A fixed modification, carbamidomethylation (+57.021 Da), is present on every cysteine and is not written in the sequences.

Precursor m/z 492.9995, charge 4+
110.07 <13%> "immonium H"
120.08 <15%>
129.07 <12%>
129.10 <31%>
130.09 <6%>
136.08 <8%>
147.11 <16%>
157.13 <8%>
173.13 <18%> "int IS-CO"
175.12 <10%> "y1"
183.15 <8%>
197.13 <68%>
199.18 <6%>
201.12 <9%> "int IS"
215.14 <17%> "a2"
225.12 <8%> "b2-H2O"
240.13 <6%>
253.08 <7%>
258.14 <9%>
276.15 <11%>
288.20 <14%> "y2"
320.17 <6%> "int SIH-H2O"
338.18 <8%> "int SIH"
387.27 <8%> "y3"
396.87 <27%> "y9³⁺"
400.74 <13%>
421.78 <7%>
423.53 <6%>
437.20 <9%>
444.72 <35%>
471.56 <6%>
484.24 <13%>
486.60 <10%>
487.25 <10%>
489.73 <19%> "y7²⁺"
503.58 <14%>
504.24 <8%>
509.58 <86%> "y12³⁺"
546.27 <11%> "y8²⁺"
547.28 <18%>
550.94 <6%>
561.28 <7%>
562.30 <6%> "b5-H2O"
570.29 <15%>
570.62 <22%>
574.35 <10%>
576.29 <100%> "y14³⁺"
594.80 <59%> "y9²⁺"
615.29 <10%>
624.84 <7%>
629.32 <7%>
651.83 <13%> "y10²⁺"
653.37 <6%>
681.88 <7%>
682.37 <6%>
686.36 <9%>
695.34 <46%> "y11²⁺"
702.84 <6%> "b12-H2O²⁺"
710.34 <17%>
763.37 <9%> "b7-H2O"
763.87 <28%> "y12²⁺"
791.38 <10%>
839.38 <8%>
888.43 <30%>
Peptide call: EISIHSNPIRCDCVIR, very high
Modifications: only the fixed ones | Chemical formula: C81H137N27O26S2 | Calculated monoisotopic mass: 1967.9670 Da | Mass error: +1.0 ppm | Bond coverage: 10 of 15 | Measured neutral mass: 1967.969 Da | Stretches of unproven order: E1-I2, S3-I4, R10-C13

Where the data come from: Note that fragmentation was by HCD. No biological sample was used; the peptides were synthesised.